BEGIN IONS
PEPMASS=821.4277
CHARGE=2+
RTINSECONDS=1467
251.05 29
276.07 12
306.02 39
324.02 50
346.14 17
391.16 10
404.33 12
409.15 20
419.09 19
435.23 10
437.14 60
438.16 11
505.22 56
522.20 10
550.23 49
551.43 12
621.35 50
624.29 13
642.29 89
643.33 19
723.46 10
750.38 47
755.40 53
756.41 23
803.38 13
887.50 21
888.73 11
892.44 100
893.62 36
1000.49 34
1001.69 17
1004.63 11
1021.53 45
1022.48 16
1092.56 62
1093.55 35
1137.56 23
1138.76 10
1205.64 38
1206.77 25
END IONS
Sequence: ADHLLAEHLHTQTR, very strong
Modifications: none
Molecular formula: C70H112N24O22
Theoretical neutral mass: 1640.8383 Da
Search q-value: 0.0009
Source protein: RIB43A-like with coiled-coils protein 2 (Ribc2, Q9D4Q1)
Residues: 175-188
Taxon: Mus musculus
Order not shown by the fragments: A1-H3, T13-R14
Matched peaks:
* 276.07 = y2
* 404.33 = y3
* 505.22 = y4
* 642.29 = y5
* 755.40 = y6
* 892.44 = y7
* 1021.53 = y8
* 1092.56 = y9
* 1205.64 = y10
* 324.02 = b3
* 437.14 = b4
* 550.23 = b5
* 621.35 = b6
* 750.38 = b7
* 887.50 = b8
* 1000.49 = b9
* 1137.56 = b10
* 624.29 = y5-H2O
* 306.02 = b3-H2O
* 419.09 = b4-H2O
* 409.15 = a4
* 522.20 = a5
* 438.16 = b4 M+1
* 551.43 = b5 M+1
* 643.33 = y5 M+1
* 756.41 = y6 M+1
* 893.62 = y7 M+1
* 1022.48 = y8 M+1
* 1093.55 = y9 M+1
* 1138.76 = b10 M+1
* 1206.77 = y10 M+1

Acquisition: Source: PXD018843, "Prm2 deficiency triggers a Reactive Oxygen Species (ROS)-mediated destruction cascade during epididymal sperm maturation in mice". Sample from Mus musculus. The proteins had been digested by trypsin. Spectra were acquired by CID fragmentation; the instrument was LTQ Orbitrap Elite. Fragment m/z values are accurate only to about 0.5.